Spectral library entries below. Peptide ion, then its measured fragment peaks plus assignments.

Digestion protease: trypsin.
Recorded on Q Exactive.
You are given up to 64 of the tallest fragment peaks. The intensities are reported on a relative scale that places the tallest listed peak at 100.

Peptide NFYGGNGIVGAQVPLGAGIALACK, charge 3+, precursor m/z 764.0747
159.092 8
175.087 4
175.119 5
183.113 6
183.150 31 int PL-CO
187.087 5
200.103 8 int AQ
200.140 5
210.026 5
211.145 13 int PL
217.097 5
234.124 35 a2
250.123 6 y2
257.125 16 int GAQ
262.119 13 b2
268.166 9 int PLG
290.132 15
318.128 16
321.160 7 y3
339.204 6 int PLGA
354.177 5
356.193 10 int VGAQ
396.228 7 int AQVP
425.182 11 b3
434.244 9 y4
481.314 8
483.294 5
490.235 6
505.284 15 y5
507.295 13 y11++
509.313 9 int PLGAGI
517.243 5
552.349 6
562.335 5
580.349 15
675.387 17 y7
676.237 5
693.268 9 b7-NH3
693.436 7
710.295 8 b7
746.426 6 y8
761.327 5
789.329 6
795.372 5
803.447 44 y9
805.357 6 b8-H2O
806.351 11 b8-NH3
823.372 10 b8
860.436 5
888.398 5
905.418 6 b9-NH3
916.533 16 y10
917.521 5
962.435 5 b10-NH3
963.448 5
979.466 5 b10
981.507 5
1013.584 100 y11
1033.483 4 b11-NH3
1050.495 4 b11
1082.556 8
1110.516 8
1112.661 7 y12
1209.594 7
ID confidence: 0.99